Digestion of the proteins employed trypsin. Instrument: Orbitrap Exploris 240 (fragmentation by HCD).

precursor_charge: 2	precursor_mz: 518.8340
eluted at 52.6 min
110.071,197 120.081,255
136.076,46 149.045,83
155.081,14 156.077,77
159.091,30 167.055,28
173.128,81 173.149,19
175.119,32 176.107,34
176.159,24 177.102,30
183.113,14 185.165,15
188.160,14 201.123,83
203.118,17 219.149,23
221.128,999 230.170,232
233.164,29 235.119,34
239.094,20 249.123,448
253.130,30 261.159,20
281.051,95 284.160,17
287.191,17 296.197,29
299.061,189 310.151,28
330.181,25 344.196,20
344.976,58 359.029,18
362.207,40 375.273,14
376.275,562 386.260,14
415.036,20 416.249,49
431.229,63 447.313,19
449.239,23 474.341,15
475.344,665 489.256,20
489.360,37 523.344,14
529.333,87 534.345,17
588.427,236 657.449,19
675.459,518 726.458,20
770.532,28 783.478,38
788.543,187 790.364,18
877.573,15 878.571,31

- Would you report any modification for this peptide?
  Yes. The peptide carries the following: a TMT 6/10/11-plex tag on K7.

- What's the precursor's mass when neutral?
  The calculation (m/z − 1.00728) × 2 returns 1035.653 Da.

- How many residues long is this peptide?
  Number of residues: 7.

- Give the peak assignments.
  376.275 → y1 +K[TMT6plex]
475.344 → y2 +V
588.427 → y3 +I
675.459 → y4 +S
788.543 → y5 +L
249.123 → b2 +TF
362.207 → b3 +L
449.239 → b4 +S
657.449 → y4-H2O
770.532 → y5-H2O
386.260 → y5-NH3 2+
344.196 → b3-H2O
431.229 → b4-H2O
221.128 → a2
173.128 → internal LS-CO
183.113 → internal LS-H2O
201.123 → internal LS
233.164 → internal FL-CO
261.159 → internal FL
120.081 → immonium F
230.170 → tag ion

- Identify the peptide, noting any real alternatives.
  {"TFLSIVK[TMT6plex]": 0.98}

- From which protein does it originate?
  Mitochondrial ornithine transporter 1 (Slc25a15, Q9WVD5), residues 252 to 258.

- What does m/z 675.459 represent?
  The ion y4 accounts for m/z 675.459: the last 4 residues (SIVK), charge 1+.